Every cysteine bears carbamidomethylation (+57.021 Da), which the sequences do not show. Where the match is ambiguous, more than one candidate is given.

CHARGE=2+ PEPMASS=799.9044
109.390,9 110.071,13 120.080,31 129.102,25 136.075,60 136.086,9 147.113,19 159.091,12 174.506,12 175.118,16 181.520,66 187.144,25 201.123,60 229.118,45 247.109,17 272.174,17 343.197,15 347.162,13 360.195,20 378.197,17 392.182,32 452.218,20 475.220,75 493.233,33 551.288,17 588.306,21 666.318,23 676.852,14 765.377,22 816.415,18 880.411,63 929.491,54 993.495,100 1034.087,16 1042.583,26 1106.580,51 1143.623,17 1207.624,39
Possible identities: {"DLYTILDVDVM[+15.9949]ASK": "99%"}
Modified residues: oxidation on M11; Elemental formula: C70H115N15O25S; Theoretical neutral mass: 1597.7909 Da; Share of listed intensity explained: 73%; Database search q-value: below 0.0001
Peak annotations:
- 129.102: y1-H2O
- 136.075: Y immonium
- 147.113: y1
- 201.123: a2
- 229.118: b2
- 247.109: int. VM[+15.9949]
- 392.182: b3
- 452.218: y4
- 475.220: b4-H2O
- 493.233: b4
- 551.288: y5
- 588.306: b5-H2O
- 666.318: y6
- 765.377: y7
- 816.415: b7-H2O
- 880.411: y8
- 929.491: y9-CH4SO
- 993.495: y9
- 1042.583: y10-CH4SO
- 1106.580: y10
- 1143.623: y11-CH4SO
- 1207.624: y11

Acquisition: Organism of origin: Toxoplasma gondii ME49. Experimental condition: strain: ME49; extract: in-gel tryptic digest. Digested with trypsin. The instrument in this experiment was Orbitrap Eclipse.